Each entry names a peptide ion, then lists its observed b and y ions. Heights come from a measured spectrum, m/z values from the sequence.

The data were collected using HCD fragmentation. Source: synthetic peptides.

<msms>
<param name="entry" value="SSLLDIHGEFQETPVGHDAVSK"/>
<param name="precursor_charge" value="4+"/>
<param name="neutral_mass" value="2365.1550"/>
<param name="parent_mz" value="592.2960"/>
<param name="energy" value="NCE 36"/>
<masses>1139.569 1010.527 952.473 924.450 909.479 869.413 823.431 812.426 800.884 766.409 713.358 693.676 656.336 579.945 570.288 550.275 519.277 505.767 455.243 406.717 404.250 357.182 333.213 328.672 288.155 234.145 175.071 147.113</masses>
<heights>9.7 12.2 2.3 5.7 100.0 6.9 2.4 34.5 6.8 3.3 81.9 2.7 17.9 2.9 5.1 2.9 21.0 12.5 56.8 7.4 18.0 12.6 5.2 5.3 12.2 41.9 49.4 28.6</heights>
<annotation>"y11" "y10" "b9" "b17^2" "y9" "y16^2" "b8" "y8" "y15^2" "b7" "y7" "y19^3" "y6" "y16^3" "y11^2" "b10^2" "y5" "y10^2" "y9^2" "y8^2" "y4" "y7^2" "y3" "y6^2" "b3" "y2" "b2" "y1"</annotation>
</msms>

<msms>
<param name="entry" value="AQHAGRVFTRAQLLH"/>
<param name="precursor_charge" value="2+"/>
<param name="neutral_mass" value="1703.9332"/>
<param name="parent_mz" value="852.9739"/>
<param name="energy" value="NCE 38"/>
<masses>1505.845 1084.626 985.558 867.458 838.489 775.439 753.426 720.390 718.897 684.897 662.355 621.322 598.326 581.341 562.807 493.283 484.757 465.220 408.199 382.245 337.162 269.161 200.103 156.077</masses>
<heights>10.4 7.8 6.0 3.5 1.9 7.3 4.8 2.2 8.2 3.8 9.7 6.3 10.7 3.2 5.2 1.6 1.4 1.6 11.5 5.4 36.4 21.1 10.9 100.0</heights>
<annotation>"y13" "y9" "y8" "b8" "y7" "b14^2" "y13^2" "b7" "b13^2" "y12^2" "b12^2" "b6" "b11^2" "y5" "b10^2" "y8^2" "b9^2" "b5" "b4" "y3" "b3" "y2" "b2" "y1"</annotation>
</msms>

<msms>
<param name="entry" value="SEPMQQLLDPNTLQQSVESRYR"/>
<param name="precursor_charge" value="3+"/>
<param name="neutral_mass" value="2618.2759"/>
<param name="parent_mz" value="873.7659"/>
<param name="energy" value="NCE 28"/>
<masses>1202.108 1153.582 1088.061 1024.517 1024.032 960.003 903.461 846.919 809.426 789.405 217.082 175.119</masses>
<heights>11.3 5.9 16.2 17.1 25.6 28.1 29.9 22.4 2.0 100.0 3.5 3.5</heights>
<annotation>"y20^2" "y19^2" "y18^2" "y8" "y17^2" "y16^2" "y15^2" "y14^2" "y6" "y13^2" "b2" "y1"</annotation>
</msms>

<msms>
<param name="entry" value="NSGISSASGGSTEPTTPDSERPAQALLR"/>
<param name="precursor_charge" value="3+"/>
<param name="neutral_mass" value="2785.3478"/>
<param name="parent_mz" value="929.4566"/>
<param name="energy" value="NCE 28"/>
<masses>1293.144 1264.633 1208.091 1164.575 1140.648 1135.486 1121.059 1085.540 1042.024 1013.514 985.003 941.487 890.963 826.442 818.364 777.915 768.473 761.342 727.392 704.321 676.868 617.289 570.828 546.252 462.791 459.220 372.188 259.104 202.082 175.119</masses>
<heights>5.4 4.7 100.0 39.8 5.9 3.1 35.8 81.4 59.0 26.1 17.0 17.4 15.2 79.3 1.6 1.8 3.4 1.5 5.6 3.4 28.9 4.2 11.4 2.8 1.2 10.3 24.7 51.9 42.7 6.0</heights>
<annotation>"y26^2" "y25^2" "y24^2" "y23^2" "y10" "b13" "y22^2" "y21^2" "y20^2" "y19^2" "y18^2" "y17^2" "y16^2" "y15^2" "b10" "y14^2" "y7" "b9" "y13^2" "b8" "y12^2" "b7" "y10^2" "b6" "y8^2" "b5" "b4" "b3" "b2" "y1"</annotation>
</msms>

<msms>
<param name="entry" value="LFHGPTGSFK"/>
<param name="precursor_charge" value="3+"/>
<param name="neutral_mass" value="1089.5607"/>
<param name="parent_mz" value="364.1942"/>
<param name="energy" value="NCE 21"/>
<masses>693.357 636.335 539.282 489.246 455.240 438.235 415.711 398.219 381.213 355.685 347.182 327.174 318.671 294.181 147.113</masses>
<heights>25.6 4.9 18.2 100.0 5.2 34.2 21.8 4.3 7.3 2.7 2.8 3.4 6.2 6.5 10.0</heights>
<annotation>"y7" "y6" "y5" "y9^2" "b4" "y4" "y8^2" "b3" "y3" "b7^2" "y7^2" "b6^2" "y6^2" "y2" "y1"</annotation>
</msms>

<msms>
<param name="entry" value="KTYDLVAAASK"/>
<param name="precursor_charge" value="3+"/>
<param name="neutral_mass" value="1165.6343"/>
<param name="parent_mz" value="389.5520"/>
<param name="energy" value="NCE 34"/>
<masses>720.393 621.324 546.325 508.240 447.256 393.213 376.219 305.182 234.145 230.150 224.132 147.113</masses>
<heights>4.3 58.1 11.1 44.0 100.0 13.8 49.8 54.3 70.6 8.1 3.6 79.8</heights>
<annotation>"b6" "b5" "y6" "b4" "y5" "b3" "y4" "y3" "y2" "b2" "y5^2" "y1"</annotation>
</msms>

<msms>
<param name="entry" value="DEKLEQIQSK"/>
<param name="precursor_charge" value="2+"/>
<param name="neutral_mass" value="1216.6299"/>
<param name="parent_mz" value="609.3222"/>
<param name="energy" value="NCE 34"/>
<masses>1071.532 984.500 973.568 856.441 845.473 743.357 732.389 615.298 603.346 551.809 536.269 487.287 486.256 475.287 428.724 423.240 373.172 372.182 362.203 245.077 234.145 147.113</masses>
<heights>1.3 4.3 17.8 12.2 100.0 17.5 89.8 14.7 35.3 33.2 0.6 88.5 45.7 34.1 1.6 0.9 17.9 7.5 45.4 18.9 78.1 25.5</heights>
<annotation>"b9" "b8" "y8" "b7" "y7" "b6" "y6" "b5" "y5" "y9^2" "b9^2" "y8^2" "b4" "y4" "b7^2" "y7^2" "b3" "b6^2" "y3" "b2" "y2" "y1"</annotation>
</msms>